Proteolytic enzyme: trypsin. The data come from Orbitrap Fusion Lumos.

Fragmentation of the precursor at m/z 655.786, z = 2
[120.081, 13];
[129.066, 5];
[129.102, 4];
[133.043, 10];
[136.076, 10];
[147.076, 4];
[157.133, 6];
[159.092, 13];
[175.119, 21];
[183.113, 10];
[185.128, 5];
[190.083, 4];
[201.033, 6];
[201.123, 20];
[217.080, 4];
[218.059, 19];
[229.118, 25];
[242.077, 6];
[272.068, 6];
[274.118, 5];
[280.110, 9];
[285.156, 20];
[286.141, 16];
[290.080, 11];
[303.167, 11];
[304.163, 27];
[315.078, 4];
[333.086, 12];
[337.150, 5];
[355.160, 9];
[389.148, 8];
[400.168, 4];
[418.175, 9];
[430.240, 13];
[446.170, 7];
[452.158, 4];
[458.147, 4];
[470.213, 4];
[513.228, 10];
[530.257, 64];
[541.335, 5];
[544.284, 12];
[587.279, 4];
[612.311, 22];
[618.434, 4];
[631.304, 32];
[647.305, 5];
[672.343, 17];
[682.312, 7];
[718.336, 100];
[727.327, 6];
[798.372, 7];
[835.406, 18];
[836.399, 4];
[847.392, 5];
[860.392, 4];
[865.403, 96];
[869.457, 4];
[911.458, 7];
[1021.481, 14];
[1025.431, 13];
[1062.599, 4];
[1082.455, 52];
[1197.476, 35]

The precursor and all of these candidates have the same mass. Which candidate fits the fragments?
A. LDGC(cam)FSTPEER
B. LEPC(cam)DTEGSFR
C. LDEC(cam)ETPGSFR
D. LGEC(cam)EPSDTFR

A, peptide LDGC(cam)FSTPEER.

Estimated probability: 0.99
Labelled peaks: 120.081 imm F; 133.043 imm C(cam); 175.119 y1; 201.123 a2; 218.059 int GC(cam); 229.118 b2; 286.141 b3; 304.163 y2; 333.086 int DGC(cam); 418.175 a4; 446.170 b4; 452.158 int GC(cam)FS; 530.257 y4; 631.304 y5; 718.336 y6; 847.392 y7-H2O; 865.403 y7; 1025.431 y8; 1082.455 y9; 1197.476 y10